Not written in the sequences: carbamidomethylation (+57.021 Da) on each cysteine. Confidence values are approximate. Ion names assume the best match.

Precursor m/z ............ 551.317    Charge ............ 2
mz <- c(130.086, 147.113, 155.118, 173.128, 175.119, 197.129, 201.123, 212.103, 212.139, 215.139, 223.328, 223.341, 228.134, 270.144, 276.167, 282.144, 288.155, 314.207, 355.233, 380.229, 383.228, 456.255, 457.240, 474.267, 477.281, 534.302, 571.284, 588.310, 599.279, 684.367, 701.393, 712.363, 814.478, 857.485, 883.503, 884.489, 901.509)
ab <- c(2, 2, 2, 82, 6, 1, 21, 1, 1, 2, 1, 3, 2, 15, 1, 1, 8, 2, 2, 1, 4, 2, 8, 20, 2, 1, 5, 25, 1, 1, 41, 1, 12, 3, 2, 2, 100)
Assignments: 175.119 y1, 276.167 y2, 474.267 y4, 588.310 y5, 701.393 y6, 814.478 y7, 901.509 y8, 201.123 b2, 288.155 b3, 456.255 y4-H2O, 457.240 y4-NH3, 571.284 y5-NH3, 684.367 y6-NH3, 883.503 y8-H2O, 884.489 y8-NH3, 270.144 b3-H2O, 383.228 b4-H2O, 173.128 a2, 212.103 int(NP), 228.134 int(IN), 314.207 int(SII)
Assignment: TVSIINPTTR
Probability: 99%
Other possibilities: -
Modifications: none; Chemical formula: C47H84N14O16; Monoisotopic mass: 1100.6190 Da; Intensity explained: 93%; Bond coverage: 7 of 9; Protein match: NADP-dependent glyceraldehyde-3-phosphate dehydrogenase (KK1_038102, A0A151RDE3); Protein's organism: Cajanus cajan

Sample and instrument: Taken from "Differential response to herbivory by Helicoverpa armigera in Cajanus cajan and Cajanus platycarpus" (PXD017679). In terms of species, the sample is from Cajanus cajan. Sample conditions: material: leaf. Digestion protease: trypsin. The instrument was Q Exactive HF.